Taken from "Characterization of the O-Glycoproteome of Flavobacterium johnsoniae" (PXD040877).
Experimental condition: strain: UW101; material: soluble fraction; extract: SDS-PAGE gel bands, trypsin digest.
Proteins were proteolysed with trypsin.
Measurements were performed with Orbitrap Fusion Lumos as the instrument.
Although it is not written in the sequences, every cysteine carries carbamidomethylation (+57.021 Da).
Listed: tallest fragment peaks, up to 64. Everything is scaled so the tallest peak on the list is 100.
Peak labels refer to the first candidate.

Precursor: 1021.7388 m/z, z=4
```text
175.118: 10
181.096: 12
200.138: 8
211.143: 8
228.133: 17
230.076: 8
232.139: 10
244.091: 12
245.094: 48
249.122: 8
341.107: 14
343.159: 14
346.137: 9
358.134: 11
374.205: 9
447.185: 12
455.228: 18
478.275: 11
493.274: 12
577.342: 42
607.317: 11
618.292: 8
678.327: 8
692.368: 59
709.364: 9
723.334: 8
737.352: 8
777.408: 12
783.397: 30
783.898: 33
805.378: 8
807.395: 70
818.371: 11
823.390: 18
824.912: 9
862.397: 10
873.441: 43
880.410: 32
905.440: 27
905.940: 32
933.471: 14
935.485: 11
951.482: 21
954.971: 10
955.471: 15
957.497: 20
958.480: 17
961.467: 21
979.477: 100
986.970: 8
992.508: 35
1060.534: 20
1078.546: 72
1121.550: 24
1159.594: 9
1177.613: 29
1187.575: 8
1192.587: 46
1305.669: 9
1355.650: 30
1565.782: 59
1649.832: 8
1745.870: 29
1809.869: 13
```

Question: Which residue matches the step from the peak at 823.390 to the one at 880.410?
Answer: The spacing comes out at 57.020. That corresponds to glycine (G), residue mass 57.021.

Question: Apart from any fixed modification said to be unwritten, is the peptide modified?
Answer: Yes, the peptide bears oxidation on M22 and deamidation on N30.

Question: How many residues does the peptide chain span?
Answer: Its length is 36 residues.

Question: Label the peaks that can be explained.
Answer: 175.118 (y1) | 232.139 (y2) | 478.275 (y4) | 577.342 (y5) | 692.368 (y6) | 807.395 (y7) | 935.485 (y8) | 992.508 (y9) | 1121.550 (y10) | 1192.587 (y11) | 1355.650 (y12) | 678.327 (y12++) | 1565.782 (y14) | 783.397 (y14++) | 1809.869 (y16) | 905.440 (y16++) | 986.970 (y17++) | 493.274 (b4) | 607.317 (b5) | 823.390 (b7) | 880.410 (b8) | 979.477 (b9) | 1078.546 (b10) | 1177.613 (b11) | 1305.669 (b12) | 1745.870 (y16-CH4SO) | 873.441 (y16-CH4SO++) | 954.971 (y17-CH4SO++) | 805.378 (b7-H2O) | 862.397 (b8-H2O) | 961.467 (b9-H2O) | 1060.534 (b10-H2O) | 1159.594 (b11-H2O) | 951.482 (a9) | 200.138 (int(VQ-CO)) | 211.143 (int(PL)) | 228.133 (int(VQ)) | 230.076 (int(DN)) | 244.091 (int(QD)) | 245.094 (int(PM[Oxidation])) | 249.122 (int(TF)) | 343.159 (int(VQD)) | 358.134 (int(QDN)) | 374.205 (int(PLY)) | 455.228 (int(PM[Oxidation]PL)) | 618.292 (int(PM[Oxidation]PLY)) | 783.898 (y14++ M+1) | 905.940 (y16++ M+1) | 955.471 (y17-CH4SO++ M+1)

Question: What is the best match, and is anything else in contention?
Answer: EILHNTDGVVVQDNLDTFTYPM[Oxidation]PLYAEGKN[Deamidated]DVFVGR
Confidence: very likely, 95%
Could also be: EILHNTDGVVVQDNLDTFTYP[Oxidation]MPLYAEGKN[Deamidated]DVFVGR [long shot, 5%]
Localization is not certain.